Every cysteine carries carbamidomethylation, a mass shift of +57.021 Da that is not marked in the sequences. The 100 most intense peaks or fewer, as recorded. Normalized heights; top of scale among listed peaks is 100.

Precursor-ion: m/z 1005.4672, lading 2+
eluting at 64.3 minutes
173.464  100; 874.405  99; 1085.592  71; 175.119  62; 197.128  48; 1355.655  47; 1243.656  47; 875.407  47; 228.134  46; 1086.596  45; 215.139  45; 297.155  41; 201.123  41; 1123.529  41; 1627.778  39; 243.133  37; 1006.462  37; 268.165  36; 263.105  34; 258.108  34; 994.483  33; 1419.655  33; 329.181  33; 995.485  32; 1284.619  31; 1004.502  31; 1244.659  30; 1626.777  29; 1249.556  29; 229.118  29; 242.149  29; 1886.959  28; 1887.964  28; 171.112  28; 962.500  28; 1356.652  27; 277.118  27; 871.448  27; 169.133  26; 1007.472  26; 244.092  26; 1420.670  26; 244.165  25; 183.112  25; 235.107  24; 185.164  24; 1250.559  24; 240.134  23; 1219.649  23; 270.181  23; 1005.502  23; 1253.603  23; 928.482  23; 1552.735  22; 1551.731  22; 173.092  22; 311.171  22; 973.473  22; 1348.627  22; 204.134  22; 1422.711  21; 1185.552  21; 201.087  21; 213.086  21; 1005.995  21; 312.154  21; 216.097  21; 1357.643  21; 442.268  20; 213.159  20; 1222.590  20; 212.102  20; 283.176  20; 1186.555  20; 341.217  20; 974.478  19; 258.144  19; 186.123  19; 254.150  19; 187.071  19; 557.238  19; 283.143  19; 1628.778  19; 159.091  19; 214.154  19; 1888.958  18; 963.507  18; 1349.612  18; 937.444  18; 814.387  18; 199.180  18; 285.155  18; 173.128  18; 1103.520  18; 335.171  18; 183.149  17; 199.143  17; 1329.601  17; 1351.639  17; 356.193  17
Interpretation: GAEFSVAVM[Oxidation]EVPWEEASR - 0.90
Error: -0.1 ppm; Bonds covered: 7 of 17; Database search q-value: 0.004
Fragment assignments: 159.091 (imm(W)) | 175.119 (y1+) | 258.108 (b3+) | 874.405 (y7+) | 875.407 (y7+ isotope) | 973.473 (y8+) | 974.478 (y8+ isotope) | 1185.552 (y10-CH4SO+) | 1186.555 (y10-CH4SO+ isotope) | 1249.556 (y10+) | 1250.559 (y10+ isotope) | 1284.619 (y11-CH4SO+) | 1348.627 (y11+) | 1355.655 (y12-CH4SO+) | 1356.652 (y12-CH4SO+ isotope) | 1419.655 (b13+) | 1420.670 (b13+ isotope)

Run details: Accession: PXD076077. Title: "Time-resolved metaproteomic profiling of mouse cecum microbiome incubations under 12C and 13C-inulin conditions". Protein digestion was performed with trypsin. Instrument and fragmentation method: Orbitrap Fusion, HCD.